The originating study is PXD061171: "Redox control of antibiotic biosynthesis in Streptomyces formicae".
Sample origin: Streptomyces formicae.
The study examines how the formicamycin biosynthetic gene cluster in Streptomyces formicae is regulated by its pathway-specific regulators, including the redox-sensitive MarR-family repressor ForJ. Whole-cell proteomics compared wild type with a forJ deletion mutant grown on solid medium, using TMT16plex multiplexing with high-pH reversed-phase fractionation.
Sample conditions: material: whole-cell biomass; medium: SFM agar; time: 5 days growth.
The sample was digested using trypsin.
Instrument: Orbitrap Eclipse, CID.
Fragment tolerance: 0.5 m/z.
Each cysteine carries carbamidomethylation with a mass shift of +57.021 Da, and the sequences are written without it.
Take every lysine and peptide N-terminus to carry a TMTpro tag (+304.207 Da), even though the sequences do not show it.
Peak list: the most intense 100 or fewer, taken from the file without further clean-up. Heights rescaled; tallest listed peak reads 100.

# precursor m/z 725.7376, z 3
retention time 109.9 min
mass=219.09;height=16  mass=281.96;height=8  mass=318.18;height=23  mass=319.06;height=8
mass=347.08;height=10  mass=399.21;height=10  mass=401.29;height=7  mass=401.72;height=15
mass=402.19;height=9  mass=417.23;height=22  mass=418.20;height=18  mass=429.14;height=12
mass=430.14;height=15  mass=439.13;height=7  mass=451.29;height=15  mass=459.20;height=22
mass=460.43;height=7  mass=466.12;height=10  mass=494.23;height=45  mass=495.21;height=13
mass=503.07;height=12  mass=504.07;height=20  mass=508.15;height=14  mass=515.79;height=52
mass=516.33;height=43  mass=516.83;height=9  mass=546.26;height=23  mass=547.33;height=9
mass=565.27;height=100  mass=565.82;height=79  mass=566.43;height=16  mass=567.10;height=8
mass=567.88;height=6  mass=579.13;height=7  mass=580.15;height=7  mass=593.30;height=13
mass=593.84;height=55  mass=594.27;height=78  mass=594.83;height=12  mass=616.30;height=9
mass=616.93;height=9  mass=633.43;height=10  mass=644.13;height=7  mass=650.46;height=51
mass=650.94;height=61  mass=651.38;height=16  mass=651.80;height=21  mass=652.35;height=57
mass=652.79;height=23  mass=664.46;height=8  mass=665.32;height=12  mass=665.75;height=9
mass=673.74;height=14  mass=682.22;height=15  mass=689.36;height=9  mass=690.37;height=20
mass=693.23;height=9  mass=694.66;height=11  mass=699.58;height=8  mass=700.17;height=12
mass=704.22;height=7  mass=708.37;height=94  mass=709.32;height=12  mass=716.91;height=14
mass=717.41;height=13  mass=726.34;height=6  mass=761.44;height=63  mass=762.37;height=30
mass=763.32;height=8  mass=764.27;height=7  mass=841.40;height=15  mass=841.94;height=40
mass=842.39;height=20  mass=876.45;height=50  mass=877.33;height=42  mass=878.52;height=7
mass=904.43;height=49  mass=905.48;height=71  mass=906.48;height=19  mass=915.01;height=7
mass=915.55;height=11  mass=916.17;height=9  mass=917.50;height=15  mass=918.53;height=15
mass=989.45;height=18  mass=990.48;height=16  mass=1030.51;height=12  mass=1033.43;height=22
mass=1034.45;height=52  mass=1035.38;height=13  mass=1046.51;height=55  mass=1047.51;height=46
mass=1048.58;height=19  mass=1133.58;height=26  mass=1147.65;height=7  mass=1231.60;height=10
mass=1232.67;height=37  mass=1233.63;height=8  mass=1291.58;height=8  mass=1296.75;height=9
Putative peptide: AAELLDLVGLDPAVFGDR
Confidence in the match: probable, 90%
Modified residues: only the fixed ones | Elemental formula: C92[13C]7H160N22[15N]2O30 | Mass error: +0.1 ppm | Cleavages seen: 11 of 17 | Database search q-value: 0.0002 | Protein: ABC-type quaternary amine transporter (KY5_4461c, A0A291QCP8) | Position in protein: 115-132 | Organism: Streptomyces formicae | Observed mass: 2174.191 Da | Residues whose order the peaks leave open: A1-L4, L5-D6, G16-R18
Fragment assignments: y3 = 347.08 | y4 = 494.23 | y5 = 593.30 | b9^2 = 594.27 | b10^2 = 650.46 | y6 = 664.46 | b4 = 689.36 | b11^2 = 708.37 | y7 = 761.44 | y7 iso1 = 762.37 | b14^2 = 841.94 | y8 = 876.45 | b15^2 = 915.01 | b6 = 917.50 | y9 = 989.45 | b7 = 1030.51 | y10 = 1046.51 | y10 iso1 = 1047.51